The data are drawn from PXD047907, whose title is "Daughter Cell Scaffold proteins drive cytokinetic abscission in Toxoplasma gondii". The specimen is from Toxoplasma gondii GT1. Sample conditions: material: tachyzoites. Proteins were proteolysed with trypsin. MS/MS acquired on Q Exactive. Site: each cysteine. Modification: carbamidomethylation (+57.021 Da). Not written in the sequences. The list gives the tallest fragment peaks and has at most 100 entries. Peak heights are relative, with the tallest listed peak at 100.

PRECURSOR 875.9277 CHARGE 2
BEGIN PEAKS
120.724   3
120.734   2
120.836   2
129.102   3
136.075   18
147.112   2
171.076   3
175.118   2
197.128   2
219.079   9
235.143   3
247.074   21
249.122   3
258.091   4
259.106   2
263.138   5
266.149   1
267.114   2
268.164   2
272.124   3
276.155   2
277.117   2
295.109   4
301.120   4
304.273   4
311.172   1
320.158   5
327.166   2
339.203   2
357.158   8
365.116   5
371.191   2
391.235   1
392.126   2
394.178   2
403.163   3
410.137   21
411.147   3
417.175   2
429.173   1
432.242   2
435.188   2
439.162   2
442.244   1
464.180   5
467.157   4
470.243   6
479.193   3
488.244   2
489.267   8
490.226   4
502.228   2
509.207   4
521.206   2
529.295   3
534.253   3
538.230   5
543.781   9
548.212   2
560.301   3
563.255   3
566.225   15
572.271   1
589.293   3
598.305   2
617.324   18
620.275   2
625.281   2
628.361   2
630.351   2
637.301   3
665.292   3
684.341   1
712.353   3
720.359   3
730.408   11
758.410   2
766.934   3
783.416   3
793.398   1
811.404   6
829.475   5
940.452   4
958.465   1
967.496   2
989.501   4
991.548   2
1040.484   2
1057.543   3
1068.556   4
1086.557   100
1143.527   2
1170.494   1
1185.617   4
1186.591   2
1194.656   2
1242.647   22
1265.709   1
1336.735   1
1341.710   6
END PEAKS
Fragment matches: 147.112 y1 | 276.155 y2 | 432.242 y4 | 489.267 y5 | 560.301 y6 | 617.324 y7 | 730.408 y8 | 829.475 y9 | 989.501 y10 | 1086.557 y11 | 543.781 y11++ | 1185.617 y12 | 1242.647 y13 | 1341.710 y14 | 247.074 b2 | 410.137 b3 | 509.207 b4 | 566.225 b5 | 665.292 b6 | 129.102 y1-H2O | 1068.556 y11-H2O | 392.126 b3-H2O | 548.212 b5-H2O | 219.079 a2 | 538.230 a5 | 637.301 a6 | 197.128 internal VP | 235.143 internal YV-CO | 258.091 internal PC | 263.138 internal YV | 267.114 internal MY-CO | 295.109 internal MY | 320.158 internal YVG | 357.158 internal VPC | 394.178 internal MYV | 470.243 internal PCVI | 136.075 imm(Y)
Leading candidate: DMYVGVPCVIGAGGVEK [99%]
Formula: C76H123N19O24S2; Explained intensity: 70%; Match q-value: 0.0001; Protein match: L-lactate dehydrogenase (TGGT1_318430, S7UKG5); Stretches of unproven order: D1-M2, G14-V15